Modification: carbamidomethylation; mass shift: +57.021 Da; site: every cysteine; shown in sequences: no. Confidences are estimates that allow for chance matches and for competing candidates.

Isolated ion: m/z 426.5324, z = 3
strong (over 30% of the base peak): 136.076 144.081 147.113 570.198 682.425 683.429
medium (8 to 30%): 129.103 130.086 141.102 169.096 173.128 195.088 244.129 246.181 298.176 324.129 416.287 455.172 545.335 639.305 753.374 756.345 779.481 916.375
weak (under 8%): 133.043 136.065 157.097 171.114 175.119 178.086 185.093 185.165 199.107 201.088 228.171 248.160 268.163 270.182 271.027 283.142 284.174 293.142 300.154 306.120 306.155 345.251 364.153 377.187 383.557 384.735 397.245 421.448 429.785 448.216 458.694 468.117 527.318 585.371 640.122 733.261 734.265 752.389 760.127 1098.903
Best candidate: HGEMDYEAVVK, confident
Molecular formula: C55H84N14O19S; Mass error: -0.3 ppm; Matched intensity: 51%; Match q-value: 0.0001
Ions assigned: {"y1": 147.113, "y2": 246.181, "y3": 345.251, "y3++": 173.128, "y4": 416.287, "y5": 545.335, "b2": 195.088, "b3": 324.129, "b4": 455.172, "b5": 570.198, "b6": 733.261, "y1-H2O": 129.103, "y1-NH3": 130.086, "y2-H2O": 228.171, "y5-H2O": 527.318, "b3-H2O": 306.120, "int. AV": 171.114, "int. EA": 201.088, "int. AVV": 270.182, "int. EAV": 300.154, "int. YEA": 364.153, "immonium Y": 136.076}

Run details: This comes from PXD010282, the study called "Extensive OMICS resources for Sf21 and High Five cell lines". The study covers Spodoptera frugiperda and Trichoplusia ni. Recorded for this sample: strain: High Five; material: cells; extract: tryptic peptides, high pH reversed-phase prefractionated; method: MaxQuant Andromeda peak list, HCD FTMS. enzyme=trypsin. Peaks come from MaxQuant's processed lists, in which most multiply charged fragments are given as 1+.